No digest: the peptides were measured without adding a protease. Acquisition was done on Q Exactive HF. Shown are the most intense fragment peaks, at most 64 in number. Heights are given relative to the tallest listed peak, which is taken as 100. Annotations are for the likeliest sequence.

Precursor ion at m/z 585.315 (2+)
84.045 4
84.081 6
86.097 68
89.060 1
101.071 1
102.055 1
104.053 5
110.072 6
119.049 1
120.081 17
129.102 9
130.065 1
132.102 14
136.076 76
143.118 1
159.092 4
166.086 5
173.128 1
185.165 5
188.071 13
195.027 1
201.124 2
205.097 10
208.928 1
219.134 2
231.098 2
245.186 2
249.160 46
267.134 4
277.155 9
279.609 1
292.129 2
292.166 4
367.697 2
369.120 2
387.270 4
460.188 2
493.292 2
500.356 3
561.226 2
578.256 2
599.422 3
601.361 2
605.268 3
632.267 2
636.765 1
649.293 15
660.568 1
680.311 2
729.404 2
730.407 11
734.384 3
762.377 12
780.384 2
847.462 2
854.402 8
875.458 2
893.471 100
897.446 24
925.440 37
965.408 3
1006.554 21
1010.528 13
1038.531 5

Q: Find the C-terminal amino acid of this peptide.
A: Leucine or isoleucine, symbol L/I.

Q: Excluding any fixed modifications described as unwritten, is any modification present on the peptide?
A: Nope.

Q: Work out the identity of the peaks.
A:
84.045,immonium E-H2O
86.097,immonium L/I
102.055,immonium E
132.102,y1
136.076,immonium Y
245.186,y2
249.160,a2
277.155,b2
578.256,internal YERE
601.361,y5
730.407,y6
854.402,b6
875.458,y7-H2O
893.471,y7
897.446,a7
925.440,b7
1006.554,y8
1010.528,a8
1038.531,b8

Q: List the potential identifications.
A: {"YLYEREAIL": "very high"}

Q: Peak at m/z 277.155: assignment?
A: m/z 277.155 corresponds to b2, i.e. the first 2 residues (YL), charge 1+.

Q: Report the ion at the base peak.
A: m/z 893.471, ion y7, the last 7 residues (YEREAIL), charge 1+.